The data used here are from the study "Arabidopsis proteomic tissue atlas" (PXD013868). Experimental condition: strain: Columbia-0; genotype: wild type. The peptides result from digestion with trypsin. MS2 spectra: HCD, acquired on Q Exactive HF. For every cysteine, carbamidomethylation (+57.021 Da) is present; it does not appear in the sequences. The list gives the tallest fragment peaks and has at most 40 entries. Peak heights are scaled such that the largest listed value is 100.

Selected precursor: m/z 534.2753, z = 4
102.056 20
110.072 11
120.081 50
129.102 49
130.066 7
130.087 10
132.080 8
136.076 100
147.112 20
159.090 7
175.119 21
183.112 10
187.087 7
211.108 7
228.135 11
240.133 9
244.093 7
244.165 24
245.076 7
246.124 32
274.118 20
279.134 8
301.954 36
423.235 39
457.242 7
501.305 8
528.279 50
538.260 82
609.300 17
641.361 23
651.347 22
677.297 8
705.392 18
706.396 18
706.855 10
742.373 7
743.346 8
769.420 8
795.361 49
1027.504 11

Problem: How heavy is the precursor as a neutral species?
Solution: Neutral mass: 2133.072 Da; formula: (m/z − 1.00728) × 4.

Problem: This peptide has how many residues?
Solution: The peptide is 17 residues long.

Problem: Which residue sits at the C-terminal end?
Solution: Arginine, symbol R.

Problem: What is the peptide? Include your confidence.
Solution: IREEIQEEKQEAIDTFR
Posterior probability: 99%

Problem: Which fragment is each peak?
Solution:
ion	m/z
y4	538.260
b4	528.279
immonium F	120.081
y3	423.235
b5	641.361
y5	651.347
y1	175.119
immonium E	102.056
b8	1027.504
b11^2+	706.855
b6	769.420
int KQEA	457.242
b12^2+	742.373

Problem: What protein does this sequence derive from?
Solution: (thale cress) hypothetical protein (AT9943_LOCUS12349, A0A7G2ETK8), residues 118 to 134; the same sequence is also encoded elsewhere (other genes: 4).